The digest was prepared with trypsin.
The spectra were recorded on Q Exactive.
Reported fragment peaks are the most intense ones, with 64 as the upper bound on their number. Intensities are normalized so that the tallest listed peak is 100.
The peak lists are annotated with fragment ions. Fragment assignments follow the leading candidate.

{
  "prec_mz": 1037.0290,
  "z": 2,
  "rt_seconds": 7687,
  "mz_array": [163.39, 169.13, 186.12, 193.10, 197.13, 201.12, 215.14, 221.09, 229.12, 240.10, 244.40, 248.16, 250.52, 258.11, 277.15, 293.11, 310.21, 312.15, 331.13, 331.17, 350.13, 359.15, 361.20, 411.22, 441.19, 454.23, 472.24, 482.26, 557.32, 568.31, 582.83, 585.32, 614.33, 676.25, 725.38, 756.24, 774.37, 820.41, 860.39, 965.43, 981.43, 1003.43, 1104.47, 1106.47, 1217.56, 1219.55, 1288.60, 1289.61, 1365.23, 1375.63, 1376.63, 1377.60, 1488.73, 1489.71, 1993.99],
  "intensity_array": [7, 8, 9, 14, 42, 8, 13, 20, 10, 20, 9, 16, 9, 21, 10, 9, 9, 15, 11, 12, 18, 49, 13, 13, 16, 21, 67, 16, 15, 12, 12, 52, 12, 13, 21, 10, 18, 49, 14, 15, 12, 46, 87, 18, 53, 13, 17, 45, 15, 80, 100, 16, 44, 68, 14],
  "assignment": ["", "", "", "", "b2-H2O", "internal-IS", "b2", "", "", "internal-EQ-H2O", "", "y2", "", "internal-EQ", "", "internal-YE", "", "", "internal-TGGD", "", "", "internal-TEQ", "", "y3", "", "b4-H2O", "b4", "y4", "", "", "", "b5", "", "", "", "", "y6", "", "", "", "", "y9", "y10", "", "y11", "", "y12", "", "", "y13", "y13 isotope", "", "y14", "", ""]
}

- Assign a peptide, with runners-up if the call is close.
  LTEQLISAITGGDYEAYTK (very likely, 90%)